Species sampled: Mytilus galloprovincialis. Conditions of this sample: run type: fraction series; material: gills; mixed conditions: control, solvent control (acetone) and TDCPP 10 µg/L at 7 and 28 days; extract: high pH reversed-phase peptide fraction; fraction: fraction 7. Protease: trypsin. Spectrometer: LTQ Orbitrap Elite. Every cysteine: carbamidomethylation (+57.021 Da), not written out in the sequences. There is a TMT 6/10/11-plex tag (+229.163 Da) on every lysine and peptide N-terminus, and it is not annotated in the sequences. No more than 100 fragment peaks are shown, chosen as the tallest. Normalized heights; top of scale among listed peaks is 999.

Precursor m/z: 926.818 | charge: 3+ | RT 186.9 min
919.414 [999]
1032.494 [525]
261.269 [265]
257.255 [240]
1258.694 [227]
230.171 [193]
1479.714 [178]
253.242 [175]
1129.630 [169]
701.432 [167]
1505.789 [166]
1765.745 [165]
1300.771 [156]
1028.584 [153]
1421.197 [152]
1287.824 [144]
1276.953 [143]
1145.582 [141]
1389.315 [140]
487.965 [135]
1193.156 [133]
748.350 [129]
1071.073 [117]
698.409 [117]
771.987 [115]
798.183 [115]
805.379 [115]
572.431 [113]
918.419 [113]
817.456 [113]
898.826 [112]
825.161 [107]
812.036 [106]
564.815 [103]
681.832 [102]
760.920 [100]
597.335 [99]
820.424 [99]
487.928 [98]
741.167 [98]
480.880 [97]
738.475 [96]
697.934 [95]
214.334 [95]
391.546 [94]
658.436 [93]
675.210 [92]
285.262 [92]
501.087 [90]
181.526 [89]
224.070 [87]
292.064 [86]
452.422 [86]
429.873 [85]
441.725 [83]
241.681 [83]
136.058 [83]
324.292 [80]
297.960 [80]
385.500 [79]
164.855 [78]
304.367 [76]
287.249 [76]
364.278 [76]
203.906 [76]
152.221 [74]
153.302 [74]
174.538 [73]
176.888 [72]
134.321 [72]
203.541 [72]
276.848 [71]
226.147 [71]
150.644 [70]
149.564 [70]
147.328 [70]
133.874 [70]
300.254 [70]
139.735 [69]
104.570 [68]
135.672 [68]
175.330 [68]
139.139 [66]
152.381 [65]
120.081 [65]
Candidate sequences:
1. QCETGNILQTFQTNNVVQLVSR	0.90
Intensity explained: 26%
Neutral mass: 2777.432 Da
Assigned peaks:
  701.432 y6
  1028.584 y9
  1129.630 y10
  748.350 b4
  805.379 b5
  919.414 b6
  1032.494 b7
  1145.582 b8
  120.081 Imm-F
  230.171 tag ion